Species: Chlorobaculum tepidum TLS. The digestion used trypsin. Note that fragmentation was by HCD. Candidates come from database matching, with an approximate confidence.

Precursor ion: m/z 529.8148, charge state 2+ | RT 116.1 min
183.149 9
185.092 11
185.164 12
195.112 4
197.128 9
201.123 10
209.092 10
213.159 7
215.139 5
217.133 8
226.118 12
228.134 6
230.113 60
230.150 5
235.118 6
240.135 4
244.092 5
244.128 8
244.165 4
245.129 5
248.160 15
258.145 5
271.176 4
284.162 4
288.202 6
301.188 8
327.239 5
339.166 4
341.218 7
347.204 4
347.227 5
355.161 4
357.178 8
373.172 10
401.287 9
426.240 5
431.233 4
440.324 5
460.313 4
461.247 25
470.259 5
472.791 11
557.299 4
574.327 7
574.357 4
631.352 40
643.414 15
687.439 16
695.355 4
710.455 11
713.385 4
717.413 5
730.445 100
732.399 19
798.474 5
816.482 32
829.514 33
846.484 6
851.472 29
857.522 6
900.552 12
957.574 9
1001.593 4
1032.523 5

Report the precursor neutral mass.
Taking the proton mass 1.00728 off the m/z and then multiplying by 2 gives 1057.615 Da.

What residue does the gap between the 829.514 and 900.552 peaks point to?
Peak-to-peak difference 71.038; matches alanine (A), residue mass 71.037.

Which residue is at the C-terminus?
Arginine (R).

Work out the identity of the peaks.
y(2) +LR: 288.202
y(3) +L: 401.287
y(5) +IE: 643.414
y(6) +S: 730.445
y(7) +V: 829.514
y(8) +A: 900.552
y(9) +G: 957.574
b(3) +TGA: 230.113
y(2)-NH3: 271.176
internal-GAV: 228.134
internal-AVS-H2O: 240.135
internal-AVS: 258.145

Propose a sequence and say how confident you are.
{"TGAVSIELLR": "99%"}

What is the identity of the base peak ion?
At m/z 730.445: y(6), corresponding to the last 6 residues (SIELLR), charge 1+.

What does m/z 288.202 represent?
Peak m/z 288.202 -> y(2): the last 2 residues (LR), charge 1+.

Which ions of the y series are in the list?
y2, y3, y5, y6, y7, y8 and y9.